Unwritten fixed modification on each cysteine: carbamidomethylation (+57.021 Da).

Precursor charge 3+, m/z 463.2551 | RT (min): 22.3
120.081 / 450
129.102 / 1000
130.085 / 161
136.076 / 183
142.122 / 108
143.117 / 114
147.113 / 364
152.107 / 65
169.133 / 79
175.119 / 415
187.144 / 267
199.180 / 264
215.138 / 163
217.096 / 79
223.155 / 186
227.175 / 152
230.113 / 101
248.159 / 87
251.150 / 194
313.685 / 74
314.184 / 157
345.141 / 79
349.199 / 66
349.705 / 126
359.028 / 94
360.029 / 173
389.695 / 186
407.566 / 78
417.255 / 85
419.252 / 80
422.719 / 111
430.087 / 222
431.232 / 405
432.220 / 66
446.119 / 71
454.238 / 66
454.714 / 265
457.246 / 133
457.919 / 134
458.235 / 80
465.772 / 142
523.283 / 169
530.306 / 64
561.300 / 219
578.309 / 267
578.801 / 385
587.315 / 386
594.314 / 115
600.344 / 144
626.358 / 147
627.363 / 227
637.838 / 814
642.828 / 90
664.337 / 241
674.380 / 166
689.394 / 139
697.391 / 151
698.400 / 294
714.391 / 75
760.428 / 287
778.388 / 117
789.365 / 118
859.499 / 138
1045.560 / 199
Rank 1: LTQDAVAKANQTK
Conf.: secure
Chemical formula: C58H102N18O21 | Theoretical neutral mass: 1386.7467 Da | Error: -2.3 ppm | Share of listed intensity explained: 45% | Backbone bonds with an ion: 10 of 12 | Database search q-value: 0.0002 | From protein: RNA transcription, translation and transport factor protein (RTRAF, Q9Y224) | Organism: Homo sapiens | Measured neutral mass: 1386.743 Da | Order not fixed by the main ion series: A9-Q11
Fragment annotation: 129.102 [y_1-H2O] | 130.085 [y_1-NH3] | 147.113 [y_1] | 187.144 [a_2] | 215.138 [b_2] | 248.159 [y_2] | 314.184 [int(KAN)] | 345.141 [int(TQD)] | 457.246 [prec-H2O^3+] | 465.772 [y_9^2+] | 523.283 [y_10^2+] | 561.300 [y_5] | 578.309 [y_11-H2O^2+] | 578.801 [y_11-NH3^2+] | 587.315 [y_11^2+] | 637.838 [y_12^2+] | 689.394 [y_6] | 760.428 [y_7] | 859.499 [y_8] | 1045.560 [y_10]

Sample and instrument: The specimen is from Homo sapiens. The digesting enzyme was trypsin. Precursors were fragmented using HCD; instrument: Orbitrap Fusion Lumos.